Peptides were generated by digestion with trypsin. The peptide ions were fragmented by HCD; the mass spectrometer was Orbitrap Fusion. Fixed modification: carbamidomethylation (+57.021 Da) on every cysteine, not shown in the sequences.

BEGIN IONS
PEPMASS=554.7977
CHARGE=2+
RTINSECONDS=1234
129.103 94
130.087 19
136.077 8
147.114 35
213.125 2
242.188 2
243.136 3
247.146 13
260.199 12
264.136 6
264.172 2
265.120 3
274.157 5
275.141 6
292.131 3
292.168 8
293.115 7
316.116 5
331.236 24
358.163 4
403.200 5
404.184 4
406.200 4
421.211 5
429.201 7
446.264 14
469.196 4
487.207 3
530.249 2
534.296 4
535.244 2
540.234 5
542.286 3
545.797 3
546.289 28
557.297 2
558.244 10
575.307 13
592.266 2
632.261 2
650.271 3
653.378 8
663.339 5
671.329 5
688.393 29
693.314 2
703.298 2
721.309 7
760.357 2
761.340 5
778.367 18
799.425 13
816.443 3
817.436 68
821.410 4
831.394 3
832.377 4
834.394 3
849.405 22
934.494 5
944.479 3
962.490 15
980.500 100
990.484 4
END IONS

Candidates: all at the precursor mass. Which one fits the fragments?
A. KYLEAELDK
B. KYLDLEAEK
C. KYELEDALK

Pick C, KYELEDALK.

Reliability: confident
What each peak is: 129.103 is y_1-H2O, 130.087 is y_1-NH3, 136.077 is imm Y, 147.114 is y_1, 242.188 is y_2-H2O, 243.136 is internal EL, 260.199 is y_2, 264.172 is a_2, 265.120 is internal YE-CO, 274.157 is b_2-H2O, 275.141 is b_2-NH3, 292.168 is b_2, 293.115 is internal YE, 316.116 is internal EDA, 331.236 is y_3, 358.163 is internal LED, 403.200 is b_3-H2O, 404.184 is b_3-NH3, 406.200 is internal YEL, 421.211 is b_3, 429.201 is internal LEDA, 446.264 is y_4, 487.207 is internal ELED, 534.296 is b_4, 535.244 is internal YELE, 545.797 is precursor-H2O(2+), 546.289 is precursor-NH3(2+), 557.297 is y_5-H2O, 575.307 is y_5, 663.339 is b_5, 688.393 is y_6, 760.357 is b_6-H2O, 761.340 is b_6-NH3, 778.367 is b_6, 799.425 is y_7-H2O, 817.436 is y_7, 821.410 is a_7, 831.394 is b_7-H2O, 832.377 is b_7-NH3, 849.405 is b_7, 934.494 is a_8, 944.479 is b_8-H2O, 962.490 is b_8, 980.500 is y_8